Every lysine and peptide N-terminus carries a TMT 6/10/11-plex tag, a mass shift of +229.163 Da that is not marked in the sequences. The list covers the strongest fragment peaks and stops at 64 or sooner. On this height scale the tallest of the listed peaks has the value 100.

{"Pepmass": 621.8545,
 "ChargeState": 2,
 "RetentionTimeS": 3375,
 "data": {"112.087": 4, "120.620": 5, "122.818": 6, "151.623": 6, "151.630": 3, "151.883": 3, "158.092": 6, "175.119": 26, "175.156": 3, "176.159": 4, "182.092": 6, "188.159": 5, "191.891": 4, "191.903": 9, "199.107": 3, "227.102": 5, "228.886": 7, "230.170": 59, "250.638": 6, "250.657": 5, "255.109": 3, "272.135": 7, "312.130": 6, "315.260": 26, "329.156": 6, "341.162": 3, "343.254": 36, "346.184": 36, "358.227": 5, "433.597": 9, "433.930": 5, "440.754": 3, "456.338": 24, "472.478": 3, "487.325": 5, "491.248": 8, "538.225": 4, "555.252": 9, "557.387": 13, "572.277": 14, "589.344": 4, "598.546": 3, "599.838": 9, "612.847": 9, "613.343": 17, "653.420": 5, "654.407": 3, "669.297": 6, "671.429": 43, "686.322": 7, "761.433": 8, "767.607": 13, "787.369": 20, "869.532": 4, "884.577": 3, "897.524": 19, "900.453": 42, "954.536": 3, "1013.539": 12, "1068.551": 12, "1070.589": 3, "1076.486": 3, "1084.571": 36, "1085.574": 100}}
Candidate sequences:
1) IITNPEGNR, 0.99
PTMs: only the fixed ones
Chemical formula: C50[13C]4H92N15[15N]O17
Calculated mass: 1241.6931 Da
Bond coverage: 6 of 8
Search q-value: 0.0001
Taxon: Lacticaseibacillus rhamnosus
Observed mass: 1241.694 Da
Order not shown by the fragments: P5-E6, G7-N8
Matched peaks:
- 112.087: imm R-NH3
- 158.092: y1-NH3
- 175.119: y1
- 199.107: internal PE-CO
- 227.102: internal PE
- 230.170: tag ion
- 272.135: y2-NH3
- 315.260: a1
- 329.156: y3-NH3
- 343.254: b1
- 346.184: y3
- 456.338: b2
- 555.252: y5-NH3
- 557.387: b3
- 572.277: y5
- 612.847: p-H2O++
- 613.343: p-NH3++
- 653.420: b4-H2O
- 654.407: b4-NH3
- 669.297: y6-NH3
- 671.429: b4
- 686.322: y6
- 787.369: y7
- 869.532: a6
- 897.524: b6
- 900.453: y8

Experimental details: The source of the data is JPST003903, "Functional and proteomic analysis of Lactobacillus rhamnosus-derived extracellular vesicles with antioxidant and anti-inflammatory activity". The sample derives from Lacticaseibacillus rhamnosus. Vesicles lysed in 8 M urea, reduced with DTT, alkylated with iodoacetamide, trypsin digested, C18 desalted, TMT 6-plex labelled and pooled; nano-LC on PepMap C18 50 cm, 180 min gradient, Orbitrap Exploris 480. Experimental condition: strain: BS-Pro-8 (KCTC 15876BP); material: bacterial vesicles (extracellular vesicles and cell-derived vesicles, pooled); method: TMT 6-plex, nano-LC C18, Orbitrap Exploris 480; tmt channels: extracellular vesicles and cell-derived vesicles. Proteolysis was carried out with trypsin. These are HCD spectra.